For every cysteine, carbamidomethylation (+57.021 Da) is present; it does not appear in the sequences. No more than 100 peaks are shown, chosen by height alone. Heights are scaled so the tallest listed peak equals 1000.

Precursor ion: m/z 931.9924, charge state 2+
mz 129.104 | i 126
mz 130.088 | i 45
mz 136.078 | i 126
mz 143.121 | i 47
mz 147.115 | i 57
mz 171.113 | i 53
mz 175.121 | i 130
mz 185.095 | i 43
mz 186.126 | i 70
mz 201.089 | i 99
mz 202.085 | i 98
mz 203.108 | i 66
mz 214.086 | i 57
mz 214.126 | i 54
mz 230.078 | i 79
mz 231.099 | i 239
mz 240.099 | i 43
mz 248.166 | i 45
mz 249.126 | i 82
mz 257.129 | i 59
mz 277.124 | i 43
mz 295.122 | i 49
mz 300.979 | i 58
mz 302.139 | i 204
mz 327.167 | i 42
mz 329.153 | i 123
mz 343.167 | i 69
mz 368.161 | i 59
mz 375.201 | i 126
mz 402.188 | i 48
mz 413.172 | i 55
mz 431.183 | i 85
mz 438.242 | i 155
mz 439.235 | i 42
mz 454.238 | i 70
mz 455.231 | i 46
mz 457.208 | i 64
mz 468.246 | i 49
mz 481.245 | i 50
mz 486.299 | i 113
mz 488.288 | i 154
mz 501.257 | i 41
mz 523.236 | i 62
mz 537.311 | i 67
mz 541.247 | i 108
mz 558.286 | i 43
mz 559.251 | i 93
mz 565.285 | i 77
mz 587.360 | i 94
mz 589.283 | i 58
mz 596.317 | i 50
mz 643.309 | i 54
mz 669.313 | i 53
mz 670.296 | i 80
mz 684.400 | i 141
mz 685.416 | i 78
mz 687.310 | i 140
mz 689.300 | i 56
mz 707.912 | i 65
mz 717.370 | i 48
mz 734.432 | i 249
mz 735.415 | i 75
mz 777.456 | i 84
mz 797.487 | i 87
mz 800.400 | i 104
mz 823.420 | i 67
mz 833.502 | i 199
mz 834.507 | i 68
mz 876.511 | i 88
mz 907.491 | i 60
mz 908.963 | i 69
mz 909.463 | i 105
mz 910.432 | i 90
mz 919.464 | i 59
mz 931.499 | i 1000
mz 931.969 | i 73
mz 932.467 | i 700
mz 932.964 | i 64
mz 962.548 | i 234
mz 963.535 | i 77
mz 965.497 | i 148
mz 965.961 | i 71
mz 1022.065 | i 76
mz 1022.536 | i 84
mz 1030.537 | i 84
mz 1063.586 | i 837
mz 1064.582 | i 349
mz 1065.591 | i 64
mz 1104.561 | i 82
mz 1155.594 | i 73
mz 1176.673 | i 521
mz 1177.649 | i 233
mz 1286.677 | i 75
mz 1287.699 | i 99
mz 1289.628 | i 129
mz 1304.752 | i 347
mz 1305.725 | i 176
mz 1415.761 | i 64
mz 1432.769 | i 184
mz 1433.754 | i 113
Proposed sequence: TEAEQQITEVFVLAER, probability 99%
PTMs: none | Bond coverage: 13 of 15 | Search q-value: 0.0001 | Measured neutral mass: 1861.970 Da | Residues whose order the peaks leave open: T1-E2, A14-E15
Assignments:
m/z 175.121: y1
m/z 203.108: a2
m/z 231.099: b2
m/z 302.139: b3
m/z 375.201: y3
m/z 413.172: b4-H2O
m/z 431.183: b4
m/z 457.208: AEQQ internal
m/z 488.288: y4
m/z 559.251: b5
m/z 587.360: y5
m/z 687.310: b6
m/z 734.432: y6
m/z 800.400: b7
m/z 833.502: y7
m/z 834.507: y7 iso1
m/z 962.548: y8
m/z 1063.586: y9
m/z 1064.582: y9 iso1
m/z 1065.591: y9 iso2
m/z 1176.673: y10
m/z 1287.699: y11-NH3
m/z 1304.752: y11
m/z 1415.761: y12-NH3
m/z 1432.769: y12

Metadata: The sample comes from Homo sapiens. Proteolysis: trypsin. Recorded with HCD fragmentation (instrument: Q Exactive).